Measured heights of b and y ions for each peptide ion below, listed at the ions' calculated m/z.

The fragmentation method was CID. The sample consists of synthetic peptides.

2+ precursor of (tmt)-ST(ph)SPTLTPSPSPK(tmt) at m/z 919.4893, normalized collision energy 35
317.20: 5 [b1] / 376.28: 11 [y1] / 473.33: 36 [y2] / 498.22: 16 [b2] / 528.32: 1 [y8^2+] /
560.36: 5 [y3] / 585.25: 11 [b3] / 627.37: 1 [y10^2+] / 657.41: 34 [y4] / 670.88: 1 [y11^2+] /
682.30: 4 [b4] / 744.45: 9 [y5] / 761.39: 3 [y12^2+] / 783.35: 3 [b5] / 841.50: 100 [y6] /
896.43: 21 [b6] / 942.55: 37 [y7] / 997.48: 4 [b7] / 1055.63: 6 [y8] / 1156.68: 6 [y9] /
1181.57: 3 [b9] / 1253.73: 47 [y10] / 1278.62: 2 [b10] / 1340.76: 67 [y11] / 1365.65: 3 [b11] /
1462.70: 2 [b12]

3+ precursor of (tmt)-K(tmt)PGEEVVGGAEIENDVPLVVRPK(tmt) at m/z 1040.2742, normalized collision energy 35
315.22: 2 [y3^2+] / 342.74: 6 [b2^2+] / 371.25: 2 [b3^2+] / 376.28: 14 [y1] / 414.29: 3 [y5^2+] /
435.78: 8 [b4^2+] / 470.83: 2 [y6^2+] / 473.33: 30 [y2] / 500.30: 10 [b5^2+] / 519.36: 36 [y7^2+] /
549.83: 26 [b6^2+] / 568.89: 66 [y8^2+] / 587.43: 56 [b1] / 599.37: 16 [b7^2+] / 626.40: 9 [y9^2+] /
627.88: 7 [b8^2+] / 629.43: 21 [y3] / 656.39: 19 [b9^2+] / 683.42: 13 [y10^2+] / 684.48: 2 [b2] /
691.91: 22 [b10^2+] / 728.50: 16 [y4] / 741.50: 7 [b3] / 747.95: 12 [y11^2+] / 756.43: 88 [b11^2+] /
804.49: 16 [y12^2+] / 812.97: 23 [b12^2+] / 827.57: 9 [y5] / 869.01: 8 [y13^2+] / 870.54: 13 [b4] /
877.49: 41 [b13^2+] / 904.53: 5 [y14^2+] / 933.04: 14 [y15^2+] / 934.51: 17 [b14^2+] / 940.65: 12 [y6] /
961.55: 19 [y16^2+] / 992.03: 100 [b15^2+] / 999.59: 34 [b5] / 1011.08: 20 [y17^2+] / 1041.56: 1 [b16^2+] /
1060.62: 5 [y18^2+] / 1090.09: 8 [b17^2+] / 1098.66: 14 [b6] / 1125.14: 3 [y19^2+] / 1136.77: 40 [y8] /
1146.63: 8 [b18^2+] / 1189.66: 1 [y20^2+] / 1196.16: 14 [b19^2+] / 1197.72: 21 [b7] / 1218.17: 3 [y21^2+] /
1245.70: 8 [b20^2+] / 1251.80: 23 [y9] / 1254.75: 10 [b8] / 1266.70: 83 [y22^2+] / 1311.77: 8 [b9] /
1323.75: 19 [b21^2+] / 1365.84: 14 [y10] / 1372.27: 1 [b22^2+] / 1382.80: 14 [b10] / 1494.88: 28 [y11] /
1511.85: 13 [b11] / 1607.97: 9 [y12] / 1737.01: 3 [y13] / 1753.97: 3 [b13] / 1808.05: 2 [y14] /
1865.07: 3 [y15] / 1922.09: 5 [y16] / 1983.04: 20 [b15]

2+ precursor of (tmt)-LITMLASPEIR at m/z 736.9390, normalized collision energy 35
288.20: 72 [y2] / 343.25: 65 [b1] / 456.34: 50 [b2] / 458.75: 1 [y8^2+] / 514.30: 17 [y4] /
557.39: 35 [b3] / 565.82: 2 [y10^2+] / 601.33: 27 [y5] / 672.37: 48 [y6] / 688.43: 45 [b4] /
785.45: 37 [y7] / 801.51: 63 [b5] / 872.55: 70 [b6] / 916.49: 36 [y8] / 959.58: 73 [b7] /
1017.54: 100 [y9] / 1130.62: 80 [y10] / 1185.68: 66 [b9] / 1298.76: 11 [b10]

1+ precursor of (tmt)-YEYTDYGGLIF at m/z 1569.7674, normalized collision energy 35
522.28: 7 [b2] / 685.34: 7 [b3] / 786.39: 6 [b4] / 901.41: 72 [b5] / 1064.48: 25 [b6] /
1121.50: 16 [b7] / 1177.54: 1 [y10] / 1178.52: 38 [b8] / 1291.60: 95 [b9] / 1404.69: 100 [b10]

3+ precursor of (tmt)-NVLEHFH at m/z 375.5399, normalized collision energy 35
156.08: 8 [y1] / 220.61: 15 [y3^2+] / 285.13: 13 [y4^2+] / 303.15: 14 [y2] / 341.67: 16 [y5^2+] /
344.21: 17 [b1] / 411.74: 17 [b5^2+] / 440.20: 26 [y3] / 443.28: 100 [b2] / 485.27: 10 [b6^2+] /
556.37: 20 [b3] / 569.25: 44 [y4] / 682.33: 5 [y5] / 685.41: 7 [b4]

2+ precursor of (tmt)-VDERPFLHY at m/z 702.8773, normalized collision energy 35
319.14: 6 [y2] / 329.24: 8 [b1] / 365.21: 1 [b4^2+] / 432.22: 1 [y3] / 444.27: 56 [b2] /
481.25: 2 [y7^2+] / 487.27: 3 [b6^2+] / 538.76: 1 [y8^2+] / 543.81: 5 [b7^2+] / 573.31: 8 [b3] /
579.29: 2 [y4] / 612.34: 100 [b8^2+] / 676.35: 11 [y5] / 729.41: 7 [b4] / 832.45: 6 [y6] /
961.49: 56 [y7] / 973.53: 2 [b6] / 1076.52: 8 [y8] / 1086.61: 6 [b7]

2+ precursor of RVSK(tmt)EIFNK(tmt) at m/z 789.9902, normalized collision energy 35
343.21: 100 [b3] / 376.28: 90 [y1] / 415.26: 7 [b5^2+] / 440.26: 5 [y5^2+] / 471.80: 2 [b6^2+] /
490.32: 62 [y2] / 545.33: 7 [b7^2+] / 602.36: 8 [b8^2+] / 637.39: 91 [y3] / 662.41: 15 [y7^2+] /
700.47: 15 [b4] / 711.94: 5 [y8^2+] / 750.47: 86 [y4] / 829.51: 45 [b5] / 879.51: 43 [y5] /
942.59: 26 [b6] / 1089.66: 22 [b7] / 1203.70: 48 [b8] / 1236.77: 51 [y6] / 1422.87: 83 [y8]

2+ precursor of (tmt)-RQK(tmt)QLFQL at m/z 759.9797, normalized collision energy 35
386.27: 5 [b1] / 500.33: 13 [b4^2+] / 514.33: 4 [b2] / 556.87: 22 [b5^2+] / 630.40: 42 [b6^2+] /
694.43: 100 [b7^2+] / 871.59: 2 [b3] / 999.65: 2 [b4] / 1005.63: 3 [y6] / 1112.73: 4 [b5] /
1133.69: 4 [y7] / 1259.80: 5 [b6]

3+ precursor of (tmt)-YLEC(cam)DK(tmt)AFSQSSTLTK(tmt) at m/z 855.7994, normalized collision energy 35
376.28: 18 [y1] / 393.23: 13 [b1] / 433.26: 1 [y6^2+] / 477.32: 24 [y2] / 506.32: 10 [b2] /
590.41: 17 [y3] / 634.34: 18 [b6^2+] / 635.36: 22 [b3] / 669.86: 37 [b7^2+] / 691.46: 17 [y4] /
743.39: 28 [b8^2+] / 778.49: 26 [y5] / 786.91: 28 [b9^2+] / 795.39: 12 [b4] / 828.49: 100 [y11^2+] /
865.52: 23 [y6] / 886.00: 11 [y12^2+] / 894.46: 12 [b11^2+] / 910.42: 74 [b5] / 937.97: 16 [b12^2+] /
966.02: 30 [y13^2+] / 988.50: 20 [b13^2+] / 993.58: 13 [y7] / 1030.54: 22 [y14^2+] / 1045.04: 11 [b14^2+] /
1080.61: 24 [y8] / 1087.08: 22 [y15^2+] / 1095.56: 15 [b15^2+] / 1227.68: 12 [y9] / 1267.68: 1 [b6] /
1298.72: 7 [y10] / 1338.71: 2 [b7] / 1485.78: 2 [b8] / 1572.81: 1 [b9]

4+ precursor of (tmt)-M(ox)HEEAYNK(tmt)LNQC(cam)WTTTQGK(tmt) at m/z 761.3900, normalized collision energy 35
331.71: 2 [y4^2+] / 376.28: 5 [y1] / 377.21: 1 [b1] / 382.23: 2 [y5^2+] / 422.20: 1 [b5^2+] /
432.75: 3 [y6^2+] / 433.30: 45 [y2] / 493.26: 2 [b8^3+] / 503.73: 2 [b6^2+] / 525.79: 1 [y7^2+] /
530.95: 2 [b9^3+] / 560.75: 2 [b7^2+] / 561.36: 27 [y3] / 568.96: 2 [b10^3+] / 605.81: 2 [y8^2+] /
611.65: 7 [b11^3+] / 643.31: 1 [b3] / 662.40: 16 [y4] / 664.99: 16 [b12^3+] / 669.84: 1 [y9^2+] /
727.02: 22 [b13^3+] / 734.06: 4 [y14^3+] / 739.38: 14 [b8^2+] / 783.40: 2 [y11^2+] / 794.39: 11 [b15^3+] /
795.92: 9 [b9^2+] / 800.75: 2 [y16^3+] / 828.07: 20 [b16^3+] / 843.39: 2 [b5] / 852.94: 11 [b10^2+] /
864.50: 45 [y6] / 870.75: 100 [b17^3+] / 889.76: 22 [b18^3+] / 916.97: 17 [b11^2+] / 996.99: 9 [b12^2+] /
1019.05: 2 [y13^2+] / 1050.58: 2 [y7] / 1090.03: 13 [b13^2+] / 1140.55: 13 [b14^2+] / 1191.07: 5 [b15^2+] /
1241.60: 3 [b16^2+]

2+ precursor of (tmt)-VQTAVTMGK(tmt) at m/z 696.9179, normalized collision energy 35
329.24: 28 [b1] / 376.28: 79 [y1] / 433.30: 39 [y2] / 457.30: 34 [b2] / 532.80: 10 [y8^2+] /
558.34: 26 [b3] / 564.34: 35 [y3] / 629.38: 45 [b4] / 665.39: 100 [y4] / 728.45: 55 [b5] /
764.45: 42 [y5] / 829.50: 27 [b6] / 835.49: 41 [y6] / 936.54: 40 [y7] / 960.54: 16 [b7] /
1017.56: 38 [b8] / 1064.60: 71 [y8]

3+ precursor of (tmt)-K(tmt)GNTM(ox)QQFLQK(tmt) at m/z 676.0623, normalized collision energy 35
376.28: 50 [y1] / 504.33: 100 [y2] / 617.42: 83 [y3] / 644.45: 17 [b2] / 691.87: 17 [y9^2+] /
705.38: 50 [b8^2+] / 761.93: 33 [b9^2+] / 764.49: 67 [y4] / 825.96: 17 [b10^2+] / 892.55: 17 [y5]